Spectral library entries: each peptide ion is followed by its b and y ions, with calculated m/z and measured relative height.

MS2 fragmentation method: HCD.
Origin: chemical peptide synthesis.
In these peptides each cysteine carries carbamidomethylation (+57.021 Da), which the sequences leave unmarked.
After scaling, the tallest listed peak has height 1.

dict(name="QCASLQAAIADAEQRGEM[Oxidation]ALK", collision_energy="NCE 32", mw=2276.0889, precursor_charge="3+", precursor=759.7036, MZ=[147.1128,260.1969,289.0965,331.2340,360.1336,447.1656,474.7502,478.2694,560.2497,574.7900,632.3035,664.3334,667.8221,724.3641,759.8827,795.4012,820.4346,830.3825,859.4305,915.9725,948.4931,959.4886,995.0071,1014.5037,1075.0225,1077.5358,1263.5997,1334.6368,1447.7209,1518.7581,1589.7952], int=[0.347,0.158,0.347,0.095,0.158,0.063,0.074,0.063,0.053,0.263,0.105,0.053,0.295,0.326,0.579,1.000,0.042,0.032,0.779,0.305,0.074,0.400,0.421,0.021,0.084,0.042,0.126,0.263,0.084,0.053,0.053], annotation=["y1","y2","b2","y3","b3","b4","y8++","y4","b5","y10++","y11++","y6","y12++","y13++","y14++","y15++","y7","b8","y16++","y17++","y8","y18++","y19++","b10","y20++","y9","y11","y12","y13","y14","y15"])

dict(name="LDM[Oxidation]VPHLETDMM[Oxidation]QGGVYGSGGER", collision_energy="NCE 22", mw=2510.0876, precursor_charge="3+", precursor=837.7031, MZ=[175.1190,376.1537,418.2045,475.2221,505.2365,533.7493,562.2579,607.2670,649.7914,672.7872,723.3091,725.3213,780.8245,787.3384,815.8491,822.4178,824.3897,844.3599,845.3458,881.4112,893.8940,938.4326,951.4604,975.4257,1003.9365,1018.9437,1066.4912,1068.4779,1167.5350,1298.5756], int=[0.040,0.050,0.100,0.050,0.100,0.100,0.580,0.110,0.130,0.110,0.270,1.000,0.050,0.490,0.450,0.040,0.180,0.390,0.100,0.330,0.600,0.560,0.040,0.310,0.050,0.210,0.220,0.170,0.120,0.060], annotation=["y1","b3","y4","b4","y5","y11++","y6","y12++","b11++","y13++","b12++","y7","y15++","b13++","b14++","b7","y8","b15++","y16++","y9","b16++","y10","b8","b17++","b18++","y19++","y11","y20++","b10","b11"])

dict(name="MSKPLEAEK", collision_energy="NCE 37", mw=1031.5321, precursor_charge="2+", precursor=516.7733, MZ=[147.1128,219.0798,276.1554,343.6896,347.1925,407.7371,451.2531,476.2351,589.3192,686.3719,814.4669,901.4989], int=[0.140,0.050,0.060,0.060,0.170,0.060,0.020,0.150,0.080,1.000,0.090,0.140], annotation=["y1","b2","y2","y6++","y3","y7++","y8++","y4","y5","y6","y7","y8"])

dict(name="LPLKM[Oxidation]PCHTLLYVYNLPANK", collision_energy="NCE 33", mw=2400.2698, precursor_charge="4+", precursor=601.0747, MZ=[147.1128,211.1441,215.1264,261.1557,324.2282,332.1928,429.2456,452.3231,542.3297,547.7779,569.2958,604.3199,656.3726,660.8620,742.3936,791.9279,819.4359,873.4595,930.4810], int=[0.250,0.180,0.030,0.210,0.030,0.110,1.000,0.030,0.210,0.160,0.030,0.410,0.280,0.570,0.660,0.310,0.170,0.110,0.040], annotation=["y1","b2","y4++","y2","b3","y3","y4","b4","y5","b9++","y14+++","b10++","y6","b11++","b12++","b13++","y7","b14++","b15++"])

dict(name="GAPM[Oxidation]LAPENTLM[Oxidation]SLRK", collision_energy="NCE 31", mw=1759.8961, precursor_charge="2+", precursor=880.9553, MZ=[147.1128,226.1186,303.2139,373.1540,486.2381,503.3300,557.2752,602.8214,638.3399,650.3654,763.4495,768.3997,807.9025,816.9260,864.4971,978.5401,1107.5826,1204.6354,1275.6726,1388.7566], int=[0.070,0.080,0.030,0.100,0.150,0.050,0.210,0.090,0.030,0.040,0.020,0.030,0.040,0.300,0.030,0.060,0.030,1.000,0.260,0.130], annotation=["y1","b3","y2","b4","b5","y4","b6","y10++","y11++","y5","y6","y13++","b15++","y14++","y7","y8","y9","y10","y11","y12"])

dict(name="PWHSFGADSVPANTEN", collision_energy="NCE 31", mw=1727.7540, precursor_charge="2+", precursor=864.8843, MZ=[133.0608,262.1034,284.1393,363.1510,421.1983,449.6957,477.1940,493.2118,508.2303,542.7460,548.2311,626.7909,645.2839,655.2987,683.8124,712.3202,734.3362,744.3522,783.3573,898.3842,985.4163,1084.4846,1181.5375,1252.5746,1366.6174,1467.6652], int=[0.080,0.090,0.060,0.090,0.200,0.020,0.100,0.040,0.100,0.010,0.030,0.020,1.000,0.090,0.020,0.070,0.040,0.030,0.200,0.190,0.240,0.720,0.010,0.090,0.050,0.020], annotation=["y1","y2","b2","y3","b3","b8++","y4","b9++","b4","b10++","y5","b12++","y6","b5","b13++","b6","b14++","y7","b7","b8","b9","b10","b11","b12","b13","b14"])

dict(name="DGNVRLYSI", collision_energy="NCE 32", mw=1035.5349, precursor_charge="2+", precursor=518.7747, MZ=[132.1019,173.0557,219.1339,271.6377,287.0986,328.1797,382.1973,386.1670,453.2274,542.2681,651.3824,655.3522,750.4509,818.4155,864.4938,905.4476,921.5153], int=[0.750,0.200,1.000,0.030,0.240,0.010,0.020,0.050,0.020,0.450,0.510,0.530,0.340,0.910,0.230,0.620,0.030], annotation=["y1","b2","y2","b5++","b3","b6++","y3","b4","b8++","b5","y5","b6","y6","b7","y7","b8","y8"])

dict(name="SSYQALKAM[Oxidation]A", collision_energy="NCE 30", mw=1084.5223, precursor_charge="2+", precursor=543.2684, MZ=[175.0713,237.0903,308.1275,338.1347,374.7047,436.2224,456.2364,466.1932,537.2303,549.3065,620.3436,748.4022,849.4465,911.4655], int=[0.140,0.120,0.140,0.070,0.060,0.350,0.130,0.050,0.100,0.340,1.000,0.380,0.060,0.100], annotation=["b2","y2","y3","b3","y7++","y4","y8++","b4","b5","y5","y6","y7","b8","y8"])

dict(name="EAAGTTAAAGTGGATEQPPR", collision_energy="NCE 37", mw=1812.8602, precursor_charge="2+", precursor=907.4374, MZ=[175.1190,201.0870,272.1241,272.1717,329.1456,369.2245,430.1932,497.2831,531.2409,602.2780,626.3256,673.3151,727.3734,798.4105,855.4319,912.4534,1013.5010,1070.5225,1141.5596,1212.5967,1283.6339,1384.6815,1485.7292,1542.7507,1613.7878], int=[0.130,0.150,0.110,0.070,0.050,0.670,0.040,0.360,0.030,0.040,0.070,0.020,0.120,0.070,0.160,0.470,0.250,1.000,0.830,0.730,0.380,0.250,0.040,0.040,0.020], annotation=["y1","b2","b3","y2","b4","y3","b5","y4","b6","b7","y5","b8","y6","y7","y8","y9","y10","y11","y12","y13","y14","y15","y16","y17","y18"])

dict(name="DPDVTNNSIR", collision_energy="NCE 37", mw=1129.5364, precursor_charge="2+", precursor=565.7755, MZ=[175.1190,213.0870,288.2030,328.1139,375.2350,427.1823,489.2780,508.2620,603.3209,704.3686,803.4370,918.4639], int=[0.240,0.450,0.060,0.730,0.080,0.060,0.080,0.050,0.260,1.000,0.330,0.370], annotation=["y1","b2","y2","b3","y3","b4","y4","y9++","y5","y6","y7","y8"])